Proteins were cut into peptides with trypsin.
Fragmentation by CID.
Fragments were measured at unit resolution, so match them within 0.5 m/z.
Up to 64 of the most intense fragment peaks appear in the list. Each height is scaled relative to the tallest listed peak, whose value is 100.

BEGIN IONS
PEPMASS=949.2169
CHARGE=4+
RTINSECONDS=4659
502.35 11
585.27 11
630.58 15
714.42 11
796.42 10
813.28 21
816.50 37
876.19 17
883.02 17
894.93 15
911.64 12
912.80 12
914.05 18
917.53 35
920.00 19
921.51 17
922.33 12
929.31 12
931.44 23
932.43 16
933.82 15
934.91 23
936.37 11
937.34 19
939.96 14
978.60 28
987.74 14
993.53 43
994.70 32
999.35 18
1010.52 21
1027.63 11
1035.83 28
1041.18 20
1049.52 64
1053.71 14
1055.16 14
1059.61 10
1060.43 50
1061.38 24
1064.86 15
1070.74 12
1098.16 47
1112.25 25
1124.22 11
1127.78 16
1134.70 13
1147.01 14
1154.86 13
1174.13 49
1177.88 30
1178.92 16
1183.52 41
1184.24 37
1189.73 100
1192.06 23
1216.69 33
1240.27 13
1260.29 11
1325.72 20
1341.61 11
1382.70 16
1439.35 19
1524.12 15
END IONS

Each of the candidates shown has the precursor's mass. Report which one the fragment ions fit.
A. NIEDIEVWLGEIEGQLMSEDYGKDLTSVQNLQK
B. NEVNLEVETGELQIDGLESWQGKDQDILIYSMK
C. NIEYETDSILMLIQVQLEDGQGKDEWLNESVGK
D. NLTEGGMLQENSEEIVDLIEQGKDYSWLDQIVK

A = NIEDIEVWLGEIEGQLMSEDYGKDLTSVQNLQK. Ion matches (b and y): 24 for A, 4 for B, 6 for C and 5 for D.

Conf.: 0.99
Fragment annotation:
502.35 y4
585.27 b5
714.42 b6
813.28 b7
816.50 y7
894.93 y24 3+
912.80 y16 2+
917.53 y8
920.00 b16 2+
978.60 y17 2+
999.35 b8
1027.63 y27 3+
1070.74 y28 3+
1127.78 y20 2+
1189.73 y31 3+
1192.06 y21 2+
1341.61 y24 2+
1382.70 b24 2+
1439.35 b25 2+